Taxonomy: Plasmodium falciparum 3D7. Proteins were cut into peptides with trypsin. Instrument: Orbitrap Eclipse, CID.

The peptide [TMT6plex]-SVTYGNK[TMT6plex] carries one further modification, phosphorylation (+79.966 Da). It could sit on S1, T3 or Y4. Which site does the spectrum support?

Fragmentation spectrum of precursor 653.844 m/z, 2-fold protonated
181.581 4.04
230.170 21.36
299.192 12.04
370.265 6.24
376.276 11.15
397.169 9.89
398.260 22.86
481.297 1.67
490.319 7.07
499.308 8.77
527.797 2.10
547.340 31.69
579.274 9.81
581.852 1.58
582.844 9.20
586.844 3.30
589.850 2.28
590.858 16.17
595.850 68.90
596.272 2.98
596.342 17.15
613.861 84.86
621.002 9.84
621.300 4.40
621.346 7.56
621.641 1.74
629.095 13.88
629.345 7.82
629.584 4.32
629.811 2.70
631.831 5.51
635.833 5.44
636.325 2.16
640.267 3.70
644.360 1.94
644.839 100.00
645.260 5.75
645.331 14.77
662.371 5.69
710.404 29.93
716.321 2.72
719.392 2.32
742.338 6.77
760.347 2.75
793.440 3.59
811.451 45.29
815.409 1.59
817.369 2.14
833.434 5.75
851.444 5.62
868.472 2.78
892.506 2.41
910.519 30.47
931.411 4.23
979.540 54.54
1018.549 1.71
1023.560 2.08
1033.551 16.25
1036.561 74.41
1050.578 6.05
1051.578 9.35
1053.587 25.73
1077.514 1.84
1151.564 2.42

What is seen for b1 at 397.169, y5 at 811.451 and y6 at 910.519 fits S1 and does not fit T3. Looking at y4 at 710.404, y5 at 811.451 and y6 at 910.519, the match is with S1, not with Y4. The modification is located at S1, i.e. [TMT6plex]-S[Phospho]VTYGNK[TMT6plex].

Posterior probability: 0.99
Peak identities:
230.170	tag ion
376.276	y1
397.169	b1
398.260	b2-98
490.319	y2
499.308	b3-98
547.340	y3
579.274	b3-18
644.839	parent-18^2
645.331	parent-17^2
662.371	b4-98
710.404	y4
719.392	b5-98
742.338	b4-18
760.347	b4
793.440	y5-18
811.451	y5
817.369	b5
833.434	b6-98
892.506	y6-18
910.519	y6
931.411	b6